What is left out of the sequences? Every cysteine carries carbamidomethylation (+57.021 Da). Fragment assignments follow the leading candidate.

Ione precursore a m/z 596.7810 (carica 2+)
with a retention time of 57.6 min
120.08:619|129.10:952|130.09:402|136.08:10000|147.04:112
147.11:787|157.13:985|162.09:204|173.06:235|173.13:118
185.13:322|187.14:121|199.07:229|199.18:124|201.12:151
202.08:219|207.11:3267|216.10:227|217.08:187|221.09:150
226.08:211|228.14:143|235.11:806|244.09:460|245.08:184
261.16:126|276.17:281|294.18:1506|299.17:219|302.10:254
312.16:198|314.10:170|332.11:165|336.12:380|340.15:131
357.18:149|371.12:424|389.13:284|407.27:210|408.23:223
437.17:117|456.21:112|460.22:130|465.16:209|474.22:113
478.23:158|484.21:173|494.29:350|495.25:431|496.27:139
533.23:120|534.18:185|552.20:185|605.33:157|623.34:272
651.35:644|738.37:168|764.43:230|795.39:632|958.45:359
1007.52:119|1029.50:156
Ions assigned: 147.11: y1 | 294.18: y2 | 407.27: y3 | 494.29: y4 | 623.34: y5 | 738.37: y6 | 795.39: y7 | 958.45: y8 | 1029.50: y9 | 235.11: b2 | 129.10: y1-H2O | 130.09: y1-NH3 | 276.17: y2-H2O | 605.33: y5-H2O | 207.11: a2 | 173.06: int(GD) | 173.13: int(SI-CO) | 199.07: int(ES-H2O) | 201.12: int(SI) | 217.08: int(ES) | 221.09: int(YG) | 245.08: int(DE) | 261.16: int(IF) | 302.10: int(GDE) | 314.10: int(DES-H2O) | 332.11: int(DES) | 336.12: int(YGD) | 389.13: int(GDES) | 465.16: int(YGDE) | 120.08: Imm-F | 136.08: Imm-Y
Suggested sequence: YAYGDESIFK [near certain]
Mods: none; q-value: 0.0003; Taxon: Treponema denticola; Measured neutral mass: 1191.547 Da

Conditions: The biological source of the sample is Treponema denticola ATCC 35405. Sample conditions: strain: ATCC 35405. Proteins were proteolysed with trypsin. Acquired on Q Exactive with HCD.